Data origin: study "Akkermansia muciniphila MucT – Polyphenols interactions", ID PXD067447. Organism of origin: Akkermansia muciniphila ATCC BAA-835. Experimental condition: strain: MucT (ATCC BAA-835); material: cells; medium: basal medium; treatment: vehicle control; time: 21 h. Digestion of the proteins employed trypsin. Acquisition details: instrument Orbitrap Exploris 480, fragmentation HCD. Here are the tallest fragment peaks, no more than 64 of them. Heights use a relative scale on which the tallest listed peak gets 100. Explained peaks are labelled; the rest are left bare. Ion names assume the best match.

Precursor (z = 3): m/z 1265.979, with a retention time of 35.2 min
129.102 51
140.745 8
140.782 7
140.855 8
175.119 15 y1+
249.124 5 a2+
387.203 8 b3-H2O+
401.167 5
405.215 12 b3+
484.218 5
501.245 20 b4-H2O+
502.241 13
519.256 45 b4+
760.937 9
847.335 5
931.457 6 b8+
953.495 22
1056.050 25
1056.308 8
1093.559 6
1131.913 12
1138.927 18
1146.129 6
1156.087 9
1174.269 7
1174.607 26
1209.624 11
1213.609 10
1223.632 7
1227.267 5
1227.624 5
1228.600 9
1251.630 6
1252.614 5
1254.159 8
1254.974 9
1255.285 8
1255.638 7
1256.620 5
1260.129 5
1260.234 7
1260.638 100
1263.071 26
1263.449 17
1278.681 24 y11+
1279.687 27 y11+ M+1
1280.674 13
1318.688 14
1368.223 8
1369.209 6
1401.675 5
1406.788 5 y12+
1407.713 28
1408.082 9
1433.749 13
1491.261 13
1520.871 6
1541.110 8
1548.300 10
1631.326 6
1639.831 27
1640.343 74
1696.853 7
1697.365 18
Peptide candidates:
#1 EFKNPSLDMVETDEEAVVKDLKPTKNGQTYTIR (about even, 60%)
Measured neutral mass: 3794.915 Da